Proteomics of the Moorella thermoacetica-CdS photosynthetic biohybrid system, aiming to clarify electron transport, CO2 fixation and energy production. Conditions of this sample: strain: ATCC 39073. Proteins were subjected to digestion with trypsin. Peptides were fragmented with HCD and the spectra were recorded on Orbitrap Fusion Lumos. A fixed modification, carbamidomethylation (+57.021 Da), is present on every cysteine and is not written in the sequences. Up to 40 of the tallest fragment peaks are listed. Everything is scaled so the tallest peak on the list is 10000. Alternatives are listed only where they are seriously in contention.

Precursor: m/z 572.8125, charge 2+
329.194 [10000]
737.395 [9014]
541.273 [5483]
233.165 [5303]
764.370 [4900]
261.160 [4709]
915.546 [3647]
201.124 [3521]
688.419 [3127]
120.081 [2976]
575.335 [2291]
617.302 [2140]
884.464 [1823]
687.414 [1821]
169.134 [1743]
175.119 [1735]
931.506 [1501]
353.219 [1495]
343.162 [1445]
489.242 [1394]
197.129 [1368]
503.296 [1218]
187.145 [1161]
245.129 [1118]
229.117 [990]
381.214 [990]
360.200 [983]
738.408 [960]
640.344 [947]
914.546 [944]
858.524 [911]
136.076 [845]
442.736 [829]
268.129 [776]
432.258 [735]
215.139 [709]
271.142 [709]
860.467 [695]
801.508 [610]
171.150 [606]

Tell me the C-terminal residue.
R = arginine.

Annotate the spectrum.
175.119 [y1], 329.194 [y3], 541.273 [y5], 271.142 [y5++], 640.344 [y6], 737.395 [y7], 884.464 [y8], 442.736 [y8++], 261.160 [b2], 233.165 [a2], 169.134 [int(PV-CO)], 197.129 [int(PV)], 245.129 [int(FP)], 120.081 [immonium F]

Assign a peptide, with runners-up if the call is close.
1. LFFPVPDPGR 0.99

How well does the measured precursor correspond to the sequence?
Error +2.4 ppm vs. calculated m/z 572.8111.

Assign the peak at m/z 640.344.
The peak at m/z 640.344 is assigned to y6, which represents the last 6 residues (VPDPGR), charge 1+.

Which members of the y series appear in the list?
y1, y3, y5, y6, y7 and y8.